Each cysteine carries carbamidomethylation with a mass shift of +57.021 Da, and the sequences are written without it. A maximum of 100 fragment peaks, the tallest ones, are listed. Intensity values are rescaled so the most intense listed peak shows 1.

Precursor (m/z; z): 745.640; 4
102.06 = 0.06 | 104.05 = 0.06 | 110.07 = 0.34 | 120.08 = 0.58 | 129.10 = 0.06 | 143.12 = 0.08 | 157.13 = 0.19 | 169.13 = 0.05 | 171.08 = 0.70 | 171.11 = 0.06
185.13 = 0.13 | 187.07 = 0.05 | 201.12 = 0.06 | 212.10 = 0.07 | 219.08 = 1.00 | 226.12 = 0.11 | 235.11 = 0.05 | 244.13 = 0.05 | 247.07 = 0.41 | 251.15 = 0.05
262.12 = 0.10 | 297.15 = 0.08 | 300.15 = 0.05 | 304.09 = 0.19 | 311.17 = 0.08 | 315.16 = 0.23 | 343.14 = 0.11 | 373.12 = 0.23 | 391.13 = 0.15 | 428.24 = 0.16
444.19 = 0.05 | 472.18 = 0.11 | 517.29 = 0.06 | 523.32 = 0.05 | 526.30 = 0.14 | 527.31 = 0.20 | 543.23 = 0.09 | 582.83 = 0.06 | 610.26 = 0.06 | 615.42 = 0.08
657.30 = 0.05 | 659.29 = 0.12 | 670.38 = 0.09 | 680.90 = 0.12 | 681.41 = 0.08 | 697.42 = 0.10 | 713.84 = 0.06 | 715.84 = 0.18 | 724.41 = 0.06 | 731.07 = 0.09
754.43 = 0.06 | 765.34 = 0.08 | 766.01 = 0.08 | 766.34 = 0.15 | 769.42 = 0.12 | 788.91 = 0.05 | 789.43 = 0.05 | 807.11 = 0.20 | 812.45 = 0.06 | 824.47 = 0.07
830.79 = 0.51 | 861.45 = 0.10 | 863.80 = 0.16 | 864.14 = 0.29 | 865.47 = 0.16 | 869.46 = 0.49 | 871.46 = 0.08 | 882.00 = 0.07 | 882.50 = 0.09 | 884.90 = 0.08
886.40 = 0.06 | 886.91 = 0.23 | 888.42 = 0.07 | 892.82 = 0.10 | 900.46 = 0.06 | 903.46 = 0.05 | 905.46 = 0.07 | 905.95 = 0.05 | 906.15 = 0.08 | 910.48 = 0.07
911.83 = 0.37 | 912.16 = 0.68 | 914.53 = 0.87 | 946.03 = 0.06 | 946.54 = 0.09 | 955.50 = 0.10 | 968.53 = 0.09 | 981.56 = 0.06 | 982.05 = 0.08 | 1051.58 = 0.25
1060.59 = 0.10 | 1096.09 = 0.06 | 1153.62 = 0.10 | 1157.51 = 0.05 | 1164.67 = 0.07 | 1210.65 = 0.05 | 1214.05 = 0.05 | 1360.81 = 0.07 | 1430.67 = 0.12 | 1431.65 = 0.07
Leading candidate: DMGSVALDAGTAKDSLSPVLHPSDLILTR - very strong
Share of listed intensity explained: 58% | Bond coverage: 19 of 28 | Protein match: GPN-loop GTPase 1 (GPN1, Q9HCN4) | Species: Homo sapiens | Neutral mass: 2978.531 Da | Residues the ladder does not order: G10-T11, S15-L16, P18-V19, P22-D24, L25-R29
What each peak is: a2 (219.08), y8 (914.53), y27+++ iso1 (912.16), y24+++ (830.79), b2 (247.07), y27+++ (911.83), Imm-H (110.07), y25+++ iso1 (864.14), y9 (1051.58), b4-H2O (373.12), y23+++ (807.11), internal-AL-CO (157.13), b3 (304.09), y25+++ (863.80), b4 (391.13), y9++ (526.30), internal-AL (185.13), y22+++ (769.42), y12++ (680.90), b5-H2O (472.18), y20++ (1060.59), y26+++ (892.82), y22++ (1153.62), y28+++ (955.50), y16++ iso1 (882.50), b6-H2O (543.23), y21+++ (731.07), y17++ iso1 (946.54), y5 (615.42), internal-VA-CO (143.12), y12 (1360.81), y16++ (882.00), y10 (1164.67), y15++ (824.47), y9-H2O++ (517.29), internal-VA (171.11), y17++ (946.03), y13++ (724.41), y21++ (1096.09), y18++ (981.56), y10++ (582.83), Imm-M (104.05), internal-SL (201.12), internal-ALD (300.15), internal-LH (251.15), internal-KD (244.13), internal-DA (187.07)

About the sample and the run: organism=Homo sapiens. Sample details: extract: whole proteome; method: triplex SILAC (light/medium/heavy), basic reversed-phase fractionation, Q Exactive; silac mix: light lenalidomide 1 uM, medium lenalidomide 10 uM, heavy DMSO; fraction: 16. The digesting enzyme was trypsin. Dissociation method: HCD.